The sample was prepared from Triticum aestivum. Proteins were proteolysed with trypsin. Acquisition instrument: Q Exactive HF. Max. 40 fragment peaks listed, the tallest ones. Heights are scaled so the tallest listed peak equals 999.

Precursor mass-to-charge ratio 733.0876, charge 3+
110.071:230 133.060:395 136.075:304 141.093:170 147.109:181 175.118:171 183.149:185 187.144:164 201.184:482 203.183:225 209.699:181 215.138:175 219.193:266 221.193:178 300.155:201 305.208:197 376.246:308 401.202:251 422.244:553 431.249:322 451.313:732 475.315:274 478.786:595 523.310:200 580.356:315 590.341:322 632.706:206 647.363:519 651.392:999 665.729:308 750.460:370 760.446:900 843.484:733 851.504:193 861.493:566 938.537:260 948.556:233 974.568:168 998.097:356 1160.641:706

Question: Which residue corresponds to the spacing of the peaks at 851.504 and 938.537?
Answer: The separation is 87.033, consistent with serine (S) at residue mass 87.032.

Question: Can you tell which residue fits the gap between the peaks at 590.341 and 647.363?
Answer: The peaks are 57.022 apart, matching glycine (G) with residue mass 57.021.

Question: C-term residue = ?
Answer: Lysine, K.

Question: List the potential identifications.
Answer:
#1 (itraq8)-AVDGITLADVSTVAEK(itraq8) (99%)

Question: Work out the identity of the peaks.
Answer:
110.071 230 none
133.060 395 none
136.075 304 none
141.093 170 none
147.109 181 none
175.118 171 none
183.149 185 none
187.144 164 int. IT-CO
201.184 482 none
203.183 225 none
209.699 181 none
215.138 175 int. IT
219.193 266 none
221.193 178 none
300.155 201 int. LAD
305.208 197 tag ion
376.246 308 b1
401.202 251 int. TLAD
422.244 553 none
431.249 322 none
451.313 732 y1
475.315 274 b2
478.786 595 none
523.310 200 none
580.356 315 y2
590.341 322 b3
632.706 206 none
647.363 519 b4
651.392 999 y3
665.729 308 none
750.460 370 y4
760.446 900 b5
843.484 733 b6-H2O
851.504 193 y5
861.493 566 b6
938.537 260 y6
948.556 233 none
974.568 168 b7
998.097 356 none
1160.641 706 b9

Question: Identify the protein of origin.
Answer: Uncharacterized protein (LOC123077432, A0A3B6GPC9), residues 511 to 526.

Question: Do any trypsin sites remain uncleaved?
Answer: No missed cleavages.

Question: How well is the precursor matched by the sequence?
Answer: Using the theoretical m/z of 733.0894, one obtains an error of -2.4 ppm.